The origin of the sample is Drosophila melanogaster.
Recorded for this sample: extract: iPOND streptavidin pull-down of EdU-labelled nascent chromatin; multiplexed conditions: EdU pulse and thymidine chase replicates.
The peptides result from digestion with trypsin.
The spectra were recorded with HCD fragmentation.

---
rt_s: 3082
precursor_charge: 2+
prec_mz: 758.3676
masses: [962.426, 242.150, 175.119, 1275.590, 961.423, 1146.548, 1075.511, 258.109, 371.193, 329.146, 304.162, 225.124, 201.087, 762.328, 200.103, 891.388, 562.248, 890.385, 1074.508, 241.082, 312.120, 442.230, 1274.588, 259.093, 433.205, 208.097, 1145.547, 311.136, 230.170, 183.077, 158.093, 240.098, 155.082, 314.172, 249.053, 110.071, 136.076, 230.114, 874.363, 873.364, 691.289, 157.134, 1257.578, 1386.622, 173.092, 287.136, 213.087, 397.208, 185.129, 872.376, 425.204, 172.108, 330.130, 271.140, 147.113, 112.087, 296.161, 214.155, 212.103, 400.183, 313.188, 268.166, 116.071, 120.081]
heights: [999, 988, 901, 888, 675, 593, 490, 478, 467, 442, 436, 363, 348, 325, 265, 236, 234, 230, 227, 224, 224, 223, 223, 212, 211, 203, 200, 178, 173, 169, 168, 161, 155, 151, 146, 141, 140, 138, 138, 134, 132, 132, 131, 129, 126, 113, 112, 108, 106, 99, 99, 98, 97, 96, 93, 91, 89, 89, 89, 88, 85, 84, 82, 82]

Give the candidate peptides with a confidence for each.
IQEAIAQAEEEER (very high, 99%)

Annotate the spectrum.
ion	m/z
y(1) +R	175.119
y(2) +E	304.162
y(3) +E	433.205
y(4) +E	562.248
y(5) +E	691.289
y(6) +A	762.328
y(7) +Q	890.385
y(8) +A	961.423
y(9) +I	1074.508
y(10) +A	1145.547
y(11) +E	1274.588
b(2) +IQ	242.150
b(3) +E	371.193
b(4) +A	442.230
y(1)-NH3	158.093
y(2)-NH3	287.136
y(7)-H2O	872.376
y(7)-NH3	873.364
b(2)-NH3	225.124
b(4)-NH3	425.204
a(2)	214.155
int. AI-CO	157.134
int. AQ-CO	172.108
int. EA-CO	173.092
int. EA-H2O	183.077
int. AI	185.129
int. AQ	200.103
int. EA	201.087
int. QE-CO	230.114
int. QE-H2O	240.098
int. EE-H2O	241.082
int. QE	258.109
int. EE	259.093
int. AQA	271.140
int. EAI-H2O	296.161
int. QEA-H2O	311.136
int. AEE-H2O	312.120
int. IAQ	313.188
int. EAI	314.172
int. QEA	329.146
int. AEE	330.130
int. AQAE	400.183
R-NH3 immonium	112.087
y(7)-NH3 isotope	874.363
y(7) isotope	891.388

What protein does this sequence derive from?
Hsp90 co-chaperone Cdc37 (Cdc37, Q24276), residues 267 to 279.

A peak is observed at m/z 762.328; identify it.
You are looking at y(6) at m/z 762.328, which corresponds to the last 6 residues (AEEEER), charge 1+.

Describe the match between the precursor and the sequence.
Since the calculated m/z is 758.3679, the error works out to -0.4 ppm.